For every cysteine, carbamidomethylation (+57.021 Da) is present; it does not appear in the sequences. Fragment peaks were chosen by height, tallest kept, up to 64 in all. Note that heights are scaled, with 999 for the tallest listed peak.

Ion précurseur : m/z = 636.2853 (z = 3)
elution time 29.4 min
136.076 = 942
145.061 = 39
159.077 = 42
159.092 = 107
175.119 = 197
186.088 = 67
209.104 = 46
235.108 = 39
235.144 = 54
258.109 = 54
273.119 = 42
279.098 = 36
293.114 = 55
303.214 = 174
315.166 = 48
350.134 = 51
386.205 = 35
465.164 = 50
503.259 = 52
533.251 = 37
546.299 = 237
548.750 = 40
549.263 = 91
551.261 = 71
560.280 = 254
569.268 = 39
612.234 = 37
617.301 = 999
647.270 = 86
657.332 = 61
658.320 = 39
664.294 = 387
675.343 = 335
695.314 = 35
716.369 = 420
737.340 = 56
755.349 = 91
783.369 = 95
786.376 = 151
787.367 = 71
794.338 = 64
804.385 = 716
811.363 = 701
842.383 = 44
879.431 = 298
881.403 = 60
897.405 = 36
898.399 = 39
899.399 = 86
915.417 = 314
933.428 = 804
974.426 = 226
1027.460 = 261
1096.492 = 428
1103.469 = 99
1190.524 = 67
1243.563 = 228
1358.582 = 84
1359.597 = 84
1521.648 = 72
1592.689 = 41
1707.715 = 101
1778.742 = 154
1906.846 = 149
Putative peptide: KADAYDFYEEENEKR (secure)
Mods: none; Calculated mass: 1905.8381 Da; Matched intensity: 68%; Bond coverage: 13 of 14; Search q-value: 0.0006; Measured neutral mass: 1905.834 Da
Explained peaks:
m/z 175.12: y(1)
m/z 303.21: y(2)
m/z 546.30: y(4)
m/z 675.34: y(5)
m/z 804.39: y(6)
m/z 933.43: y(7)
m/z 1096.49: y(8)
m/z 548.75: y(8)(2+)
m/z 1243.56: y(9)
m/z 1358.58: y(10)
m/z 1521.65: y(11)
m/z 1592.69: y(12)
m/z 1707.72: y(13)
m/z 1778.74: y(14)
m/z 315.17: b(3)
m/z 386.21: b(4)
m/z 549.26: b(5)
m/z 664.29: b(6)
m/z 811.36: b(7)
m/z 974.43: b(8)
m/z 1103.47: b(9)
m/z 657.33: y(5)-H2O
m/z 658.32: y(5)-NH3
m/z 786.38: y(6)-H2O
m/z 915.42: y(7)-H2O
m/z 647.27: b(6)-NH3
m/z 794.34: b(7)-NH3
m/z 783.37: a(7)
m/z 1906.85: precursor
m/z 235.11: internal-AY
m/z 258.11: internal-ADA
m/z 279.10: internal-YD
m/z 293.11: internal-YE
m/z 350.13: internal-DAY
m/z 465.16: internal-DAYD
m/z 136.08: Imm-Y

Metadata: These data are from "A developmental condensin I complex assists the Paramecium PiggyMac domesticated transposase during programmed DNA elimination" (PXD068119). The sample originates from Paramecium tetraurelia. The study asks how the Paramecium PiggyMac (Pgm) domesticated transposase and its PgmL partners are targeted during programmed DNA elimination. Proximity labelling proteomes of Pgm and PgmL4a revealed condensin I subunits, and immunoprecipitations of a developmental condensin tested its physical links to the cleavage machinery. Proteins were proteolysed with trypsin. Run on timsTOF Pro 2.